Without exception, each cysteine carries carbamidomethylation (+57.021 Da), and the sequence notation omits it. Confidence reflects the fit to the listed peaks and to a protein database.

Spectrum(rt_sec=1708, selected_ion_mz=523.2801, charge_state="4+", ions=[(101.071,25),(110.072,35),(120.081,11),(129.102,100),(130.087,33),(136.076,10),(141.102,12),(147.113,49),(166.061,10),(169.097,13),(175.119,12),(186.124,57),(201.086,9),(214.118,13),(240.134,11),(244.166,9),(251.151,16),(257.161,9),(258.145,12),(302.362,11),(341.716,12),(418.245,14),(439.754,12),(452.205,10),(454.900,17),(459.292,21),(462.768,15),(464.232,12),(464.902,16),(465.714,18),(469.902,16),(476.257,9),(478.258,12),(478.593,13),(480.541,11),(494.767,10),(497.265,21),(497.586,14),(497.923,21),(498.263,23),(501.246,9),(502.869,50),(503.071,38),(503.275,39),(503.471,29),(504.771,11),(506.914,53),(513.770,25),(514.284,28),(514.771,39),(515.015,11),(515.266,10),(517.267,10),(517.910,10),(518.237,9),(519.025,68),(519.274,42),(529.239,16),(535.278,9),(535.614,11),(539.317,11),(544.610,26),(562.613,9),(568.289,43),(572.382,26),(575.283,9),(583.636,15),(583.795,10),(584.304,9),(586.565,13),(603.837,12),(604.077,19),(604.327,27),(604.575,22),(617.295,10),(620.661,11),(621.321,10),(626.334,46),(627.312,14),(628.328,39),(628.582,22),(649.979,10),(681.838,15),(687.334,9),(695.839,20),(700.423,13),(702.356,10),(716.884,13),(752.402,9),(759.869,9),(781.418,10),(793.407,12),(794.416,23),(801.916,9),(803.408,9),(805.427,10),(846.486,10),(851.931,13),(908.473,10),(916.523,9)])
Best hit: NVKKEVHDSESHQLALQK
Probability correct: 99%
Competing matches: nothing close
Modifications: none; Formula: C89H148N28O30; Bond coverage: 15 of 17; From protein: Serine/threonine-protein kinase MRCK beta (CDC42BPB, Q9Y5S2); Measured neutral mass: 2089.091 Da
Matched peaks:
101.071  imm Q
110.072  imm H
129.102  y1-H2O
130.087  y1-NH3
147.113  y1
186.124  a2
214.118  b2
257.161  y2-H2O
258.145  y2-NH3
418.245  b7++
459.292  y4
462.768  y8++
464.232  b12+++
464.902  y12+++
494.767  y17++++
497.923  y13+++
506.914  b13+++
519.025  precursor-NH3++++
519.274  b9++
544.610  b14+++
568.289  b15+++
572.382  y5
575.283  b10-NH3++
583.636  y15+++
583.795  b10++
626.334  y16+++
627.312  b11++
687.334  b12-NH3++
695.839  b12++
759.869  b13++
851.931  b15++
908.473  b16++

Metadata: Sample from Homo sapiens. Recorded for this sample: material: cultured breast cancer cells. The sample was digested using trypsin. These are HCD spectra.